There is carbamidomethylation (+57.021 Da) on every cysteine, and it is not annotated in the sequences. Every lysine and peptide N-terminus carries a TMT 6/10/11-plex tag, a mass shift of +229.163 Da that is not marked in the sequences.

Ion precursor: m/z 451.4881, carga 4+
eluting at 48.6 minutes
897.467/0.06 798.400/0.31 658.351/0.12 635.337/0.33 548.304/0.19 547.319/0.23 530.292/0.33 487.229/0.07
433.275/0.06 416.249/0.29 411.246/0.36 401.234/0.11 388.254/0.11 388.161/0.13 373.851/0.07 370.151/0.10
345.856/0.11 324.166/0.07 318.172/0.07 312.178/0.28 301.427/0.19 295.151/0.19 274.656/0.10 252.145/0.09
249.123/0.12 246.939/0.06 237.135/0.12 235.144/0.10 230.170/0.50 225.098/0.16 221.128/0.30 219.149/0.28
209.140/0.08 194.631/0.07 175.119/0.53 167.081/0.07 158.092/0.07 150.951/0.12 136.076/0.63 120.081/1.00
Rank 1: WNQTFVYSHVHR
Reliability: 0.99
Chemical formula: C81[13C]4H120N23[15N]O20
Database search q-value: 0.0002
Protein: Regulating synaptic membrane exocytosis protein 1 (Rims1, Q99NE5)
Protein positions: 644-655
Order not shown by the fragments: T4-F5
Interpreted peaks:
mz,ion
120.08,Imm-F
136.08,Imm-Y
158.09,y(1)-NH3
175.12,y(1)
209.14,internal HV-CO
221.13,internal TF-CO
225.10,internal SH
230.17,whole tag
237.14,internal HV
249.12,internal TF
274.66,y(4)++
295.15,y(2)-NH3
312.18,y(2)
318.17,y(5)++
324.17,internal SHV
370.15,internal YSH-H2O
388.16,internal YSH
388.25,a(1)
411.25,y(3)
416.25,b(1)
487.23,internal VYSH
530.29,b(2)
548.30,y(4)
635.34,y(5)
658.35,b(3)
798.40,y(6)
897.47,y(7)

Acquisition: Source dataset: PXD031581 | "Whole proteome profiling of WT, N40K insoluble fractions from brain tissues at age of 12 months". Source species: Mus musculus. Hippocampus extracted with RIPA; insoluble pellet in 8 M urea/2% SDS, in-gel digestion, TMT labeling, basic pH RP-HPLC into 80 fractions, 2.5 h C18 nanoLC gradient, Q Exactive HF data-dependent MS/MS. The sample: run type: fraction series; material: hippocampus; time: 12 months of age; extract: RIPA-insoluble fraction (8 M urea, 2% SDS); tmt mix: wild type and N40K transgenic; fraction: 25. The proteins were cleaved with trypsin. Recorded with HCD fragmentation (instrument: Q Exactive HF).